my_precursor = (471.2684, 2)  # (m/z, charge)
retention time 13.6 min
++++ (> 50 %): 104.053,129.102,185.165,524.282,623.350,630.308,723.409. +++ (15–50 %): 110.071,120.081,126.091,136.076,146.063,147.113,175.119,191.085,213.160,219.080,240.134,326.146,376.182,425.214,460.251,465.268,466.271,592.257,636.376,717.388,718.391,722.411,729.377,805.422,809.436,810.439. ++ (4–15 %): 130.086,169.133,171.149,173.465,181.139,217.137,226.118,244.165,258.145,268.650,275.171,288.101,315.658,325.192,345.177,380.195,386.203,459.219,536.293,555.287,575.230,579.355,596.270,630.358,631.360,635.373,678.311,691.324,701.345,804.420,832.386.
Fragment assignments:
147.113 y1
275.171 y2
630.308 y5
315.658 y5^2+
729.377 y6
213.160 b2
129.102 y1-H2O
130.086 y1-NH3
258.145 y2-NH3
386.203 y3-H2O
185.165 a2
What it could be:
1. VIVPEEQK 0.95
Mods: none
Elemental formula: C42H72N10O14
Bonds covered: 4 of 7
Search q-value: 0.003
Observed mass: 940.522 Da
Order not fixed by the main ion series: V1-I2, P4-E6
Further peaks fit a co-eluting peptide: TSHVVVVVSEKND (3+), giving b3 326.146, y3 376.182, b4 425.214, b5 524.282, y5 592.257, b6 623.350, y6 691.324

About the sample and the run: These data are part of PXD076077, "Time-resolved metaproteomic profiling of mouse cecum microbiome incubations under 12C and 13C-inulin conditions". Digestion enzyme: trypsin. Acquisition details: instrument Orbitrap Fusion, fragmentation HCD.